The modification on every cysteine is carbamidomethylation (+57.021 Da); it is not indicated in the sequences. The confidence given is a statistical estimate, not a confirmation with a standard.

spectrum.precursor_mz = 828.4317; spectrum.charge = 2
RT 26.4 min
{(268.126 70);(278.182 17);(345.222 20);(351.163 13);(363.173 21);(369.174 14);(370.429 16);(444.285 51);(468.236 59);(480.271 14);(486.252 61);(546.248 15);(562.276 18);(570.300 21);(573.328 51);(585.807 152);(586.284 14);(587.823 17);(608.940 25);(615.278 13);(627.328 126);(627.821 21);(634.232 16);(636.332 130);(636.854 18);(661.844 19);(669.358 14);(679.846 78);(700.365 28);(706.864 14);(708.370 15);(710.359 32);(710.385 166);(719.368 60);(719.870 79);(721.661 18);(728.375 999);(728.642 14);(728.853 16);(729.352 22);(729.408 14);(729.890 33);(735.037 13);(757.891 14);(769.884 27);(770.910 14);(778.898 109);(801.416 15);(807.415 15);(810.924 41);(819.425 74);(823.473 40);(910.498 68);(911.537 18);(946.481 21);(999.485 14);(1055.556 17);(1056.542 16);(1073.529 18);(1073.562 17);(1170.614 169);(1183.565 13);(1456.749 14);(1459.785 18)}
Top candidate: VTPSTPYSLHEVAVR 0.99
PTMs: none
Chemical formula: C74H118N20O23
Intensity explained: 78%
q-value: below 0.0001
Residues whose order the peaks leave open: A13-R15
Peak annotations:
  345.22 y3 +AVR
  444.29 y4 +V
  573.33 y5 +E
  710.39 y6 +H
  823.47 y7 +L
  910.50 y8 +S
  1073.56 y9 +Y
  1170.61 y10 +P
  585.81 y10²⁺
  636.33 y11²⁺ +T
  679.85 y12²⁺ +S
  728.38 y13²⁺ +P
  778.90 y14²⁺ +T
  486.25 b5
  946.48 b9
  1055.56 y9-H2O
  1056.54 y9-NH3
  627.33 y11-H2O²⁺
  627.82 y11-NH3²⁺
  719.37 y13-H2O²⁺
  719.87 y13-NH3²⁺
  769.88 y14-H2O²⁺
  468.24 b5-H2O
  819.43 precursor-H2O²⁺
  546.25 int(PSTPY)

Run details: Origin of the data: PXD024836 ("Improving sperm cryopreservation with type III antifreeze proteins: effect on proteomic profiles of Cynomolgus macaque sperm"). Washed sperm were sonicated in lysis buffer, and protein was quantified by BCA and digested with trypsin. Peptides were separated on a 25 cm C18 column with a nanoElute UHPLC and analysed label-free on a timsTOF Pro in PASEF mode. Sample conditions: organism: Macaca fascicularis; material: sperm. For digestion, trypsin was used. Instrument used: timsTOF Pro.